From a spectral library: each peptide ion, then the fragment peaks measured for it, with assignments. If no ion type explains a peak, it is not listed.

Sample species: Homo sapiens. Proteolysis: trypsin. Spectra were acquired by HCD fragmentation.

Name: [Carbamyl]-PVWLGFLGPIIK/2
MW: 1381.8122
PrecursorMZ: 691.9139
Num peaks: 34
113.071 14 a1
120.081 22 Imm-F
129.102 12 y1-H2O
130.086 7 y1-NH3
141.066 57 b1
143.118 4 internal LG-CO
147.113 13 y1
155.081 4 internal GP
159.092 30 Imm-W
171.113 2 internal LG
183.150 5 internal PI-CO
211.145 5 internal PI
212.139 30 a2
240.134 100 b2
242.186 2 y2-H2O
260.197 12 y2
268.166 9 internal LGP
272.177 8 internal WL-CO
300.170 5 internal WL
318.181 2 internal LGF
324.228 4 internal PII
357.192 7 internal WLG
381.250 6 internal LGPI
398.219 15 a3
426.214 44 b3
470.334 22 y4
527.355 36 y5
539.297 11 b4
596.316 16 b5
640.442 13 y6
787.511 10 y7
844.529 59 y8
957.614 22 y9
1143.697 13 y10
Confidence: secure

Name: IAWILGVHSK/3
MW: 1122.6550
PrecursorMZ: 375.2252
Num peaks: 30
84.081 2 Imm-K-NH3
86.097 100 Imm-L/I
110.072 7 Imm-H
129.102 2 y1-H2O
147.113 2 y1
157.134 18 a2
159.092 18 Imm-W
185.128 8 b2
199.180 3 internal IL-CO
225.098 3 internal HS
227.176 1 internal IL
230.129 9 internal AW-CO
234.146 3 y2
258.124 22 internal AW
272.176 19 internal WI-CO
294.155 3 internal GVH
300.171 3 internal WI
320.691 1 y6++
353.193 4 b3-H2O
371.205 14 b3
381.188 1 internal GVHS
407.240 4 internal LGVH
461.761 2 y8-NH3++
470.272 2 y4
509.283 2 y5-H2O
527.294 15 y5
622.370 3 y6-H2O
640.377 24 y6
735.452 1 b7-H2O
753.461 13 b7
Confidence: secure

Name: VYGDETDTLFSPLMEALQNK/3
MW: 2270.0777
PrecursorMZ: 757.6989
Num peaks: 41
157.097 10 internal SP-CO
183.149 47 internal PL-CO
185.091 10 internal SP
207.113 7 internal FS-CO
211.144 38 internal PL
215.139 7 internal TL
235.108 8 internal FS
235.144 64 a2
242.150 10 internal LQ
244.128 8 y2-NH3
261.091 10 internal ME
261.156 40 y2
263.139 23 b2
298.176 12 internal SPL
332.126 11 internal MEA
336.119 8 internal YGD
342.185 8 internal PLM
371.205 17 y3-H2O
372.188 25 y3-NH3
389.215 25 y3
417.213 7 y7++
465.161 9 internal YGDE
471.225 14 internal PLME
502.299 36 y4
522.281 41 y9++
573.338 50 y5
655.352 12 internal PLMEAL
684.364 10 y6-H2O
702.378 59 y6
780.307 12 b7
833.419 100 y7
863.338 28 b8-H2O
946.502 38 y8
976.423 22 b9-H2O
994.429 34 b9
1026.531 8 y9-NH3
1043.557 95 y9
1130.590 38 y10
1141.513 7 b10
1210.518 16 b11-H2O
1277.661 27 y11
Confidence: secure